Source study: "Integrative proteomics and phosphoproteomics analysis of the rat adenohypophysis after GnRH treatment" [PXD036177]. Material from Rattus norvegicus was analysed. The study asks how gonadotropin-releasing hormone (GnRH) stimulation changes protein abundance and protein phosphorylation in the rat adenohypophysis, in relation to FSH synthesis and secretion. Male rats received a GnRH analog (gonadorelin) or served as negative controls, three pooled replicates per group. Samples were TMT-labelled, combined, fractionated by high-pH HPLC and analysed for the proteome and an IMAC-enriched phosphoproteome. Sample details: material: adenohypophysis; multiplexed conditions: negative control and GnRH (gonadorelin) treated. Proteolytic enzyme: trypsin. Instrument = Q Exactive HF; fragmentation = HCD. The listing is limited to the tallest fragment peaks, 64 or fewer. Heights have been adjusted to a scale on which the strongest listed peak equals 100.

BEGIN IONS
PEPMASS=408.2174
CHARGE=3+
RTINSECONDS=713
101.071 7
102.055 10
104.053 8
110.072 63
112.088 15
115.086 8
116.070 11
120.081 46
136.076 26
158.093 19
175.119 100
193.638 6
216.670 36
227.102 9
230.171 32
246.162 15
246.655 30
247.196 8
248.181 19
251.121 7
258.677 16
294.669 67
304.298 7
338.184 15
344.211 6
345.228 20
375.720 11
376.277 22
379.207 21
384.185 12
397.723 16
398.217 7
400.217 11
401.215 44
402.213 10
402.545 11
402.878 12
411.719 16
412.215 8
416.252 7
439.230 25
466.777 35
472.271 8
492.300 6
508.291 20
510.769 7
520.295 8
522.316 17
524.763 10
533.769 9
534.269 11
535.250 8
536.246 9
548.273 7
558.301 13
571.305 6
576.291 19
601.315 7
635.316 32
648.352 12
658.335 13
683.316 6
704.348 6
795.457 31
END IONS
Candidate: [TMT6plex]-RSDSFPER 0.99
Chemical formula: C49[13C]4H84N15[15N]O17; Error: -0.1 ppm; Backbone bonds with an ion: 5 of 7; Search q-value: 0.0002; Measured neutral mass: 1221.630 Da
Ions assigned:
102.055,immonium E
112.088,immonium R-NH3
120.081,immonium F
158.093,y1-NH3
175.119,y1
193.638,b1^2
230.171,tag ion
294.669,b3^2
338.184,b4^2
384.185,y3-NH3
401.215,y3
402.213,precursor-H2O^3
402.545,precursor-NH3^3
402.878,precursor-NH3^3 13C
411.719,b5^2
524.763,b7^2
548.273,y4
571.305,b3-NH3
635.316,y5
658.335,b4-NH3